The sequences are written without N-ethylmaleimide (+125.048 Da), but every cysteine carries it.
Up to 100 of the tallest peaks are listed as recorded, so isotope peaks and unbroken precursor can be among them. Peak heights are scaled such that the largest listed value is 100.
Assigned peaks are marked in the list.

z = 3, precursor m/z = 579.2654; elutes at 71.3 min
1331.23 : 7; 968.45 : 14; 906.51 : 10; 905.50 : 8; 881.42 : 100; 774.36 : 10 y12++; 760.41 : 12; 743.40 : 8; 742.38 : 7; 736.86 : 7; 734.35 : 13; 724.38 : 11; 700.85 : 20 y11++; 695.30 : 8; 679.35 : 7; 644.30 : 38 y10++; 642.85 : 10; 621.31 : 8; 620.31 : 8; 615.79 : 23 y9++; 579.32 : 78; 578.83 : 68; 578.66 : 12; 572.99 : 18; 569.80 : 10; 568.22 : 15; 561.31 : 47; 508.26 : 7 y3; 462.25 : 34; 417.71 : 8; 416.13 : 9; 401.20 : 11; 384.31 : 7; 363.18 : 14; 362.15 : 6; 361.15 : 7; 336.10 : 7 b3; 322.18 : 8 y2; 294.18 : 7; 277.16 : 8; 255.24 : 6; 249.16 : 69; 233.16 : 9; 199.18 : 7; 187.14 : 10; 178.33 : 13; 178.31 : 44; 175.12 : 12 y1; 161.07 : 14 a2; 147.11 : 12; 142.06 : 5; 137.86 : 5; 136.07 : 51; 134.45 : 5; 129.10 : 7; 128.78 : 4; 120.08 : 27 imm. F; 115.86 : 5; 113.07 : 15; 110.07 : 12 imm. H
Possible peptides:
1. GMM(+15.99)LGPSWTNHWFR: probable, 90%
2. GM(+15.99)MLGPSWTNHWFR: unlikely, 5%
The doubt is over which residue is modified.
Modifications: oxidation on M3
Precursor error: -0.9 ppm
Matched intensity: 17%
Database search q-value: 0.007
Observed mass: 1734.774 Da

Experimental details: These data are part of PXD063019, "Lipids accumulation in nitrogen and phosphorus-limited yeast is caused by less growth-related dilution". Species listed for the study: Yarrowia lipolytica and Rhodotorula toruloides. Conditions of this sample: strain: IFO0880; material: cells; method: label-free data-dependent acquisition, Orbitrap Fusion Lumos. Proteins were cut into peptides with trypsin. The spectra were recorded with HCD fragmentation.